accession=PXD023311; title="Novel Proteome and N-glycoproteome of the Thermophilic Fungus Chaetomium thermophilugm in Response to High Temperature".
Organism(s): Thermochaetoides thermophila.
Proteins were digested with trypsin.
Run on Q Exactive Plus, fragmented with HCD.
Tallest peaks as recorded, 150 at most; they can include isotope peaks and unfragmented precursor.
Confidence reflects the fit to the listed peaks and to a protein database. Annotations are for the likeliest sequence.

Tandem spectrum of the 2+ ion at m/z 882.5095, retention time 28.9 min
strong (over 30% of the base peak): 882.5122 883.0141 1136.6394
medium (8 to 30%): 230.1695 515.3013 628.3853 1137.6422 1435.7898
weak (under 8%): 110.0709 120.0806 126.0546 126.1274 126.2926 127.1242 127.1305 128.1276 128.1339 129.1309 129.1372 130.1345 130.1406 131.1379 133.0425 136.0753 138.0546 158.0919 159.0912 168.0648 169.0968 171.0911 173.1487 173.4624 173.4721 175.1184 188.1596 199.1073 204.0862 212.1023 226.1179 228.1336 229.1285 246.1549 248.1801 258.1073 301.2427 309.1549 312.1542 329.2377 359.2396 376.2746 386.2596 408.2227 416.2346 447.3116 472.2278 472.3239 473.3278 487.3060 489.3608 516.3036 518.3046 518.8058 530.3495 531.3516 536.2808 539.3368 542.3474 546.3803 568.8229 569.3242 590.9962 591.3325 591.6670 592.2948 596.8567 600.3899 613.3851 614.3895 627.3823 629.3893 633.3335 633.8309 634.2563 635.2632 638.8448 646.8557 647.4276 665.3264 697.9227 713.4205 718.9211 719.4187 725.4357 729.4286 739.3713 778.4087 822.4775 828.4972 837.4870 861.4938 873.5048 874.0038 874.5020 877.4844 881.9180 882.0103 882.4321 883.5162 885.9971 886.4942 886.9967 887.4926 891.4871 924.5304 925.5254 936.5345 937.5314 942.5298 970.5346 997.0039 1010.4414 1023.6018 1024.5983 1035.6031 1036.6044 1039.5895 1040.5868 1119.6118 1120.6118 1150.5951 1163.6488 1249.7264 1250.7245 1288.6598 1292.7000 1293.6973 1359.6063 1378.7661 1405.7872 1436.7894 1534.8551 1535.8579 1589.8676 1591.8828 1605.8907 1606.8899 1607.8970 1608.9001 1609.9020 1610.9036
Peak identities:
mz,ion
175.1184,y1
246.1549,y2
359.2396,y3
472.3239,y4
729.4286,y6
828.4972,y7
942.5298,y8
1039.5895,y9
1136.6394,y10
568.8229,y10(2+)
1249.7264,y11
1378.7661,y12
1435.7898,y13
329.2377,b1
386.2596,b2
515.3013,b3
628.3853,b4
725.4357,b5
936.5345,b7
1035.6031,b8
1163.6488,b9
1292.7000,b10
1405.7872,b11
158.0919,y1-17
229.1285,y2-17
924.5304,y8-18
1119.6118,y10-17
301.2427,a1
487.3060,a3
600.3899,a4
873.5048,precursor-18(2+)
874.0038,precursor-17(2+)
882.5122,precursor(2+)
212.1023,internal PN
228.1336,internal VQ
258.1073,internal QE
309.1549,internal PPN
408.2227,internal PPNV
536.2808,internal PPNVQ
665.3264,internal PPNVQE
230.1695,cleaved tag
126.1274,tag reporter
127.1242,tag reporter
127.1305,tag reporter
128.1276,tag reporter
128.1339,tag reporter
129.1309,tag reporter
129.1372,tag reporter
130.1345,tag reporter
130.1406,tag reporter
131.1379,tag reporter
516.3036,b3+i
569.3242,y10(2+)+i
629.3893,b4+i
874.5020,precursor-17(2+)+i
883.0141,precursor(2+)+i
883.5162,precursor(2+)+2i
925.5254,y8-18+i
937.5314,b7+i
1036.6044,b8+i
1040.5868,y9+i
1120.6118,y10-17+i
1137.6422,y10+i
1250.7245,y11+i
1293.6973,b10+i
1436.7894,y13+i
Interpretation: [TMT6plex]-VGELPPNVQEIIAR
Est. probability: 99%
Also possible: none close
Modified residues: a TMT 6/10/11-plex tag on the N-terminus
Formula: C76[13C]4H135N20[15N]O23
Explained intensity: 77%
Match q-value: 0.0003
Source protein: Homoaconitase, mitochondrial (CTHT_0069590, G0SHD0)
Taxon: Chaetomium thermophilum